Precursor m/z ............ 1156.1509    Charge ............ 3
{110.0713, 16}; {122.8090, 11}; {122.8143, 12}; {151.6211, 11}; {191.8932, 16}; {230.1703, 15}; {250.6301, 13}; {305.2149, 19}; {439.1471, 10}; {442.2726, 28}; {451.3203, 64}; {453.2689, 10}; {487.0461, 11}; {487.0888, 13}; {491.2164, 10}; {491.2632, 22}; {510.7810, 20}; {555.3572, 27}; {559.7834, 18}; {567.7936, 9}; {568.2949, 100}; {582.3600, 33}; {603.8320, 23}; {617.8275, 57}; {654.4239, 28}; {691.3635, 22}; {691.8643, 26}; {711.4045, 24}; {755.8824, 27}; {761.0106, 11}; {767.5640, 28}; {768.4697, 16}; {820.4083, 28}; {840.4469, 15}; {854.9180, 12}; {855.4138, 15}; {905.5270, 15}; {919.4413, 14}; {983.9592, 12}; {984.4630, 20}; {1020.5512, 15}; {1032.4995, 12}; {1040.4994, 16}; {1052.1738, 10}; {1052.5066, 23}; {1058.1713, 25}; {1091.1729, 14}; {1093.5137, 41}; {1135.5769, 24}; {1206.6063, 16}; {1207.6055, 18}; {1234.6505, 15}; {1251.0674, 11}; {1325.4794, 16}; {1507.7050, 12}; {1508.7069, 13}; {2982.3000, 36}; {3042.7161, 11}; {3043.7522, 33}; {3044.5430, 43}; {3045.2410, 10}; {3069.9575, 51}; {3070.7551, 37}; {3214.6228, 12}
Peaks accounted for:
| m/z | ion |
|---|---|
| 451.32 | y1 +K(+304.21) |
| 582.36 | y2 +M |
| 711.40 | y3 +E |
| 840.45 | y4 +E |
| 442.27 | b1 +(+304.21)-H |
| 555.36 | b2 +I |
| 654.42 | b3 +V |
| 768.47 | b4 +N |
| 905.53 | b5 +H |
| 453.27 | b5++ |
| 1020.55 | b6 +D |
| 510.78 | b6++ |
| 1135.58 | b7 +D |
| 568.29 | b7++ |
| 1234.65 | b8 +V |
| 617.83 | b8++ |
| 691.36 | b9++ +F |
| 755.88 | b10++ +E |
| 820.41 | b11++ +E |
| 559.78 | b7-NH3++ |
| 854.92 | b12-H3PO4++ |
| 919.44 | b13-H3PO4++ |
| 983.96 | b14-H3PO4++ |
| 1040.50 | b15-H3PO4++ |
| 491.22 | internal DVFE |
| 110.07 | imm(H) |
| 305.21 | whole tag |
| 691.86 | b9++ iso1 |
| 855.41 | b12-H3PO4++ iso1 |
| 984.46 | b14-H3PO4++ iso1 |
Best candidate: (+304.21)-HIVNHDDVFEES(+79.97)EELS(+79.97)S(+79.97)DEEMK(+304.21)
P(correct): 0.99
Formula: C125[13C]14H217N30[15N]4O60P3S
Theoretical neutral mass: 3465.4259 Da
Precursor mass error: +1.4 ppm
Protein match: Erbin (Erbin, Q80TH2)
Residues: 584-605

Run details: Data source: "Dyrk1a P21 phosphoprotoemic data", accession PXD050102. The sample was prepared from Mus musculus. The sample: material: whole brain; time: postnatal day 21; extract: phosphopeptide immunoaffinity enrichment. The digesting enzyme was trypsin. The peptide ions were fragmented by HCD; the mass spectrometer was Orbitrap Fusion.